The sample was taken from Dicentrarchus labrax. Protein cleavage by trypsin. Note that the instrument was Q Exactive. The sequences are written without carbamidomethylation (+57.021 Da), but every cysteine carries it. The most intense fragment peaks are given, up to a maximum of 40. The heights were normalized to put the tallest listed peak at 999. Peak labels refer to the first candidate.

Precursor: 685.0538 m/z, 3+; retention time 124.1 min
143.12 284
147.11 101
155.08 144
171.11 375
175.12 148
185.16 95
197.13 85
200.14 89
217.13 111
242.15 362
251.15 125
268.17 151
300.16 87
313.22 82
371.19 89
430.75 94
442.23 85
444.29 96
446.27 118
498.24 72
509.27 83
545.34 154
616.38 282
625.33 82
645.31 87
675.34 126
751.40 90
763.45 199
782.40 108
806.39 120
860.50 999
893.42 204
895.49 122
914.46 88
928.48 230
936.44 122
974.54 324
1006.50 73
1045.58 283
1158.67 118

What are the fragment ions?
y1: 175.12
y4: 444.29
y5: 545.34
y6: 616.38
y7: 763.45
y8: 860.50
y8++: 430.75
y9: 974.54
y10: 1045.58
y11: 1158.67
b2: 171.11
b3: 242.15
b9: 782.40
b10: 895.49
a2: 143.12
int(PG): 155.08
int(PGI): 268.17
int(AVE): 300.16
int(AAVE): 371.19

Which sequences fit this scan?
VAAVEASPGIIANPFATGIVR
P(correct): 0.99